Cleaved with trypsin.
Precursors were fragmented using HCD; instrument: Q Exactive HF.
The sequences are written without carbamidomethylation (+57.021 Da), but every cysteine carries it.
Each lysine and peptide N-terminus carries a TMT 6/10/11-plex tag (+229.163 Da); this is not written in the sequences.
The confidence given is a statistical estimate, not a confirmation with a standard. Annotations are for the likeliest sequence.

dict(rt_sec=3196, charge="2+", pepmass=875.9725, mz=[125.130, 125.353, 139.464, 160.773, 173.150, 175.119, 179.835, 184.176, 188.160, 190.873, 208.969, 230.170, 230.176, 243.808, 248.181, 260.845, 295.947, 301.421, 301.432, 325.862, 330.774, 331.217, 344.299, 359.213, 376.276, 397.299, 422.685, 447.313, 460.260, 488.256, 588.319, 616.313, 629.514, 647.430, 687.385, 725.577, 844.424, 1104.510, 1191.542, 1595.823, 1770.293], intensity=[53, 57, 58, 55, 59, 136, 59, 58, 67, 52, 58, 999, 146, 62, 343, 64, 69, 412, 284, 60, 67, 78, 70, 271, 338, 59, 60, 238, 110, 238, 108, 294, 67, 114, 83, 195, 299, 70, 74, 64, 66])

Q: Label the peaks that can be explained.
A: 230.17 -> whole tag; 331.22 -> a1+; 359.21 -> b1+; 376.28 -> y1+; 447.31 -> y2+; 460.26 -> a2+; 488.26 -> b2+; 588.32 -> a3+; 616.31 -> b3+; 647.43 -> y4+; 844.42 -> b5+; 1104.51 -> b7+; 1191.54 -> b8+

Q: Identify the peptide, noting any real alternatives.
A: Q(deam)EQVEMESLAK 0.99

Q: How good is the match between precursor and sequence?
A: The m/z calculates to 875.9685, so the error is +4.6 ppm.

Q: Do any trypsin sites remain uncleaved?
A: No site was missed.

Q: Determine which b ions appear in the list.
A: b1, b2, b3, b5, b7 and b8.